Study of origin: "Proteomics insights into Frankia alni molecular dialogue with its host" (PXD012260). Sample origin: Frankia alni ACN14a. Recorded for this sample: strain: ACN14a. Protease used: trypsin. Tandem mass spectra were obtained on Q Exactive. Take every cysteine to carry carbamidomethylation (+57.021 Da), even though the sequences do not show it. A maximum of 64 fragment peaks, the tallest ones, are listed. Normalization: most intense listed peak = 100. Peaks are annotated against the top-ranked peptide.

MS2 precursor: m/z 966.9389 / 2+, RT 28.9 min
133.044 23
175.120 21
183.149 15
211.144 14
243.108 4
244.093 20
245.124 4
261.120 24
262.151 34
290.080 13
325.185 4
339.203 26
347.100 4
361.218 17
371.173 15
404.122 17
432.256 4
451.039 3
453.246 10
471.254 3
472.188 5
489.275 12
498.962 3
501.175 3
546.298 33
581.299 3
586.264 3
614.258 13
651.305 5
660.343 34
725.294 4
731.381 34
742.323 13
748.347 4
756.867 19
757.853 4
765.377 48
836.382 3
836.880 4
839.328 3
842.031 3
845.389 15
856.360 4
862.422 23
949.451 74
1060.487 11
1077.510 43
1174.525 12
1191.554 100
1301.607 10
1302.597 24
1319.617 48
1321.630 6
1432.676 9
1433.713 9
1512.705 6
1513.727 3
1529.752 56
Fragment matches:
1191.554 → y12
949.451 → y10
1529.752 → y15
765.377 → y15 2+
1319.617 → y13
1077.510 → y11
731.381 → y8
262.151 → y2
660.343 → y7
546.298 → y6
339.203 → internal PLQ
1302.597 → y13-NH3
862.422 → y9
133.044 → imm(C(cam))
175.120 → y1
244.093 → b3
756.867 → y15-NH3 2+
404.122 → b4
361.218 → y3
845.389 → y16 2+
183.149 → internal PL-CO
371.173 → internal CPL
211.144 → internal PL
742.323 → b7
614.258 → b6
290.080 → internal EC
489.275 → y5
1174.525 → y12-NH3
1060.487 → y11-NH3
453.246 → internal PLQN
1301.607 → y13-H2O
1432.676 → y14
1512.705 → y15-NH3
651.305 → y13-H2O 2+
243.108 → internal QN
725.294 → b7-NH3
856.360 → b8
836.880 → y16-NH3 2+
432.256 → y4
347.100 → internal GEC
245.124 → y2-NH3
836.382 → y16-H2O 2+
501.175 → b5
839.328 → b8-NH3
586.264 → a6
Possible peptides:
#1 GGECPLQNQSMANGGAVSR 99%
Calculated mass: 1931.8578 Da
Precursor mass error: +2.8 ppm
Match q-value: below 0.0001
Source protein: NADH-quinone oxidoreductase (nuoG, Q0RRW2)
Residues the ladder does not order: G1-E3